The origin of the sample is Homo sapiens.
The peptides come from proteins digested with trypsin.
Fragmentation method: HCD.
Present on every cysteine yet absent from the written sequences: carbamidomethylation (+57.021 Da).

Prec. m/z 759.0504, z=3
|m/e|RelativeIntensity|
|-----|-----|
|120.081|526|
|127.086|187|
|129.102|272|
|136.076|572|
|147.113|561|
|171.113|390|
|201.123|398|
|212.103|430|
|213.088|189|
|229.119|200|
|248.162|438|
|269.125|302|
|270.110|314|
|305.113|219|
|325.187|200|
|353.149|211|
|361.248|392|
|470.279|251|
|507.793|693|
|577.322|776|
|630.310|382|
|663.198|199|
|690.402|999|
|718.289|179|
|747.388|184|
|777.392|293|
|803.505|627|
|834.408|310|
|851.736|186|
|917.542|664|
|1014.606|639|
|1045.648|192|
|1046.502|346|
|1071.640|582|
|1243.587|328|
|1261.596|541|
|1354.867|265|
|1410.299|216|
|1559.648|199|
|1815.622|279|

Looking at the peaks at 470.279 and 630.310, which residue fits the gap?
Gap 160.031: cysteine (C) with carbamidomethylation, residue mass 160.031.

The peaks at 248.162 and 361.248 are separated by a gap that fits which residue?
Subtraction gives 113.086, which matches the residue mass of leucine or isoleucine (L/I) (113.084).

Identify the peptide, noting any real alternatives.
[Acetyl]-KIWCFGPDGTGPNILTDITK
ID confidence: 0.99
Competing matches: none

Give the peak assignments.
147.113 → y1
248.162 → y2
361.248 → y3
577.322 → y5
690.402 → y6
917.542 → y8
507.793 → y9^2
171.113 → b1
470.279 → b3
630.310 → b4
834.408 → b6
129.102 → y1-18
201.123 → int(DI-28)
212.103 → int(PN)
213.088 → int(PD)
229.119 → int(DI)
269.125 → int(GPN)
270.110 → int(GPD)
325.187 → int(PNI)
120.081 → imm F

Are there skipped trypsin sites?
Count: 1. Location: after K1.